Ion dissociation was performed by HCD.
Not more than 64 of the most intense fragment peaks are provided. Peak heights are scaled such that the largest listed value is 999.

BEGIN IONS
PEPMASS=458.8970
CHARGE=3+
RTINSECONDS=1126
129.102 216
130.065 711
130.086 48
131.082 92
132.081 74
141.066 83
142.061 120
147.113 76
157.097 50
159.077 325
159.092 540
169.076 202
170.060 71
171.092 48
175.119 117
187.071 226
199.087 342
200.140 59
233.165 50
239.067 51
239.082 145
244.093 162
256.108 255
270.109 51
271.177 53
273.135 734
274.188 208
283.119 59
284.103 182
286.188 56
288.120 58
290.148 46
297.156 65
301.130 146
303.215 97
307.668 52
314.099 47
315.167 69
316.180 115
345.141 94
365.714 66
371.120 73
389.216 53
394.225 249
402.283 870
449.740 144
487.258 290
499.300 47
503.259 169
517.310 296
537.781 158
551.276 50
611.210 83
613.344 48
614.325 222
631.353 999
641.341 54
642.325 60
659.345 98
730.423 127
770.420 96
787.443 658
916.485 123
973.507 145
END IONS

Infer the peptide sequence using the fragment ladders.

Precursor m/z = 458.8970, charge = 3+, neutral mass = 1373.669 Da.

y series from the C-terminal end, starting value H2O + H+ (19.018):
y1 147.113: +128.095 = K
y2 303.215: +156.102 = R
y3 402.283: +99.068 = V
y4 517.310: +115.027 = D
y5 631.353: +114.043 = N
y6 730.423: +99.070 = V
y7 787.443: +57.020 = G
y8 916.485: +129.042 = E
y9 973.507: +57.022 = G
Subtract the last y ion from the whole peptide (MH+): 401.17 = a stretch that the mass alone does not identify

These steps get as far as <gap 401.17>GEGVNDVRK, leaving the gaps open.

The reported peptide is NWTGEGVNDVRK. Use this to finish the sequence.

Gap 401.17 -> NWT (401.170)
Calculated mass 1373.669 Da; observed 1373.669 Da.

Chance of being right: 0.99
Peak identities:
* 129.102 = y1-H2O+
* 130.086 = y1-NH3+
* 131.082 = internal TG-CO
* 141.066 = internal TG-H2O
* 147.113 = y1+
* 157.097 = internal GV
* 159.077 = internal TG
* 159.092 = Imm-W
* 187.071 = internal GE
* 244.093 = internal GEG
* 270.109 = internal TGE-H2O
* 273.135 = a2+
* 283.119 = b2-H2O+
* 284.103 = b2-NH3+
* 286.188 = y2-NH3+
* 288.120 = internal TGE
* 301.130 = b2+
* 303.215 = y2+
* 307.668 = y5-NH3++
* 316.180 = y5++
* 345.141 = internal TGEG
* 365.714 = y6++
* 394.225 = y7++
* 402.283 = y3+
* 449.740 = y8-H2O++
* 487.258 = y9++
* 499.300 = y4-H2O+
* 517.310 = y4+
* 537.781 = y10++
* 613.344 = y5-H2O+
* 614.325 = y5-NH3+
* 631.353 = y5+
* 730.423 = y6+
* 770.420 = y7-NH3+
* 787.443 = y7+
* 916.485 = y8+
* 973.507 = y9+